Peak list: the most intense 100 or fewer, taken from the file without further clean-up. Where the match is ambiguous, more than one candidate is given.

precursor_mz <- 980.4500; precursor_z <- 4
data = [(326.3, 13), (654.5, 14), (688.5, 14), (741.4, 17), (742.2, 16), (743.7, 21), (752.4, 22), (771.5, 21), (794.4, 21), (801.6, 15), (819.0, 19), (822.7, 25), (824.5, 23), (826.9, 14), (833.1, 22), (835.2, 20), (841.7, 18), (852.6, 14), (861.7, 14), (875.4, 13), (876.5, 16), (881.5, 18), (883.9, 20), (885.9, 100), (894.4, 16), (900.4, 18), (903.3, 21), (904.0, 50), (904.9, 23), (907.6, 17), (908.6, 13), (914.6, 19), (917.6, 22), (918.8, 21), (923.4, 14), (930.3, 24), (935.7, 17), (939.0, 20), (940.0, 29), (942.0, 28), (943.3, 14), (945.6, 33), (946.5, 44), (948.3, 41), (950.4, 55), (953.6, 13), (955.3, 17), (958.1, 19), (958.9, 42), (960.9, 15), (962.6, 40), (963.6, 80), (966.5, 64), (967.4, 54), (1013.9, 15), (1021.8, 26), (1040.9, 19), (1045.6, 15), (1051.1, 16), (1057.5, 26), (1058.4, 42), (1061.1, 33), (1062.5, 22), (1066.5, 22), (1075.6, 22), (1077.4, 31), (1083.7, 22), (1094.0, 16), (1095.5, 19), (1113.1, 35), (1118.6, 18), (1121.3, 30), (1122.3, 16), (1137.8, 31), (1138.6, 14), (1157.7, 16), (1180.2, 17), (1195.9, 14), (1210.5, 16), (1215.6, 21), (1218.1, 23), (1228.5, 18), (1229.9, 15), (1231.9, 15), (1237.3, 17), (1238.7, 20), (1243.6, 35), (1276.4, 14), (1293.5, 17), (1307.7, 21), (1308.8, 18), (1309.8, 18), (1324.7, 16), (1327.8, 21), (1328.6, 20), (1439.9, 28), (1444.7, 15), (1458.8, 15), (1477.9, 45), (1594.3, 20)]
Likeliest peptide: KLAGDMGELALEGAEGQVEGSAPDKEAGNQPQSSDGTTSS, 90%
Modified residues: none
Formula: C158H256N46O68S
Intensity explained: 15%
Bond coverage: 8 of 39
Assigned peaks:
885.9,b18 2+ or b27 3+
966.5,y10
950.4,b19 2+
1057.5,b22 2+
1075.6,y22 2+
1327.8,b27 2+
939.0,y19 2+
1228.5,b12
741.4,y8
1210.5,b12-H2O

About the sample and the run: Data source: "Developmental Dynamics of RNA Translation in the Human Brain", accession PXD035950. Derived from Homo sapiens. Experimental condition: material: neurons. The digesting enzyme was trypsin. Instrument: LTQ Orbitrap Velos (fragmentation by CID). Fragment masses are of low resolution, good to about 0.5 m/z.